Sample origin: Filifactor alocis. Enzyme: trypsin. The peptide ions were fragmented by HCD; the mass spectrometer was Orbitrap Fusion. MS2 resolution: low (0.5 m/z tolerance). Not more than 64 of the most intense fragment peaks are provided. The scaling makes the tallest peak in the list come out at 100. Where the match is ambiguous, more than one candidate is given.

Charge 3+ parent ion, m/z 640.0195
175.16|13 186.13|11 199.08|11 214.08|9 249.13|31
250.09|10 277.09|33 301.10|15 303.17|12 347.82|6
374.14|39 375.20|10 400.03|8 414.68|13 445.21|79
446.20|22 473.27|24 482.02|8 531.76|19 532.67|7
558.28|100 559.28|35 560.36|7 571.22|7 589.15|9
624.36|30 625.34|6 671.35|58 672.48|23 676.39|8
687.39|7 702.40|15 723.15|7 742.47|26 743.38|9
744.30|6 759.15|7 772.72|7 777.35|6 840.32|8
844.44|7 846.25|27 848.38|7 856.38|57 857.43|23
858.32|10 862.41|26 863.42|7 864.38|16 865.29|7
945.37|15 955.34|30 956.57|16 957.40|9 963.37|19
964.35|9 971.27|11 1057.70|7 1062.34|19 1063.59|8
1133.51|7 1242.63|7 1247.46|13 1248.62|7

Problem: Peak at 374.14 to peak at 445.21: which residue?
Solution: A difference of 71.07 is observed; it matches alanine (A), residue mass 71.04.

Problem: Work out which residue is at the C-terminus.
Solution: R (arginine).

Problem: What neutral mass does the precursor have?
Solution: 1917.037 Da, which is the difference m/z − 1.00728 multiplied by 3.

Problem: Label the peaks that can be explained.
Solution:
175.16 y1
303.17 y2
374.14 y3
445.21 y4
558.28 y5
671.35 y6
742.47 y7
856.38 y8
571.22 y11++
1242.63 y12
277.09 b2
676.39 b7
777.35 b8
864.38 b9
963.37 b10
1062.34 b11
531.76 b11++
589.15 b12++
1247.46 b13
624.36 b13++
772.72 b16++
945.37 b10-H2O
473.27 b10-H2O++
249.13 a2
375.20 y3 iso1
446.20 y4 iso1
559.28 y5 iso1
672.48 y6 iso1
743.38 y7 iso1
857.43 y8 iso1
865.29 b9 iso1
964.35 b10 iso1
1248.62 b13 iso1

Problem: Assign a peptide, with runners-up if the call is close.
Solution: YLAGGDVTSVVNALIAAQR - 0.99

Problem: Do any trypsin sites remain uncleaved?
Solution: No site was missed.

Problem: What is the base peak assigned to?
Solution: The peak at m/z 558.28 is assigned to y5, which represents the last 5 residues (IAAQR), charge 1+.

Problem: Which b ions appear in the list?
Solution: b2, b7, b8, b9, b10, b11, b12, b13 and b16.

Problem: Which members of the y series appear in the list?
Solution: y1, y2, y3, y4, y5, y6, y7, y8, y11 and y12.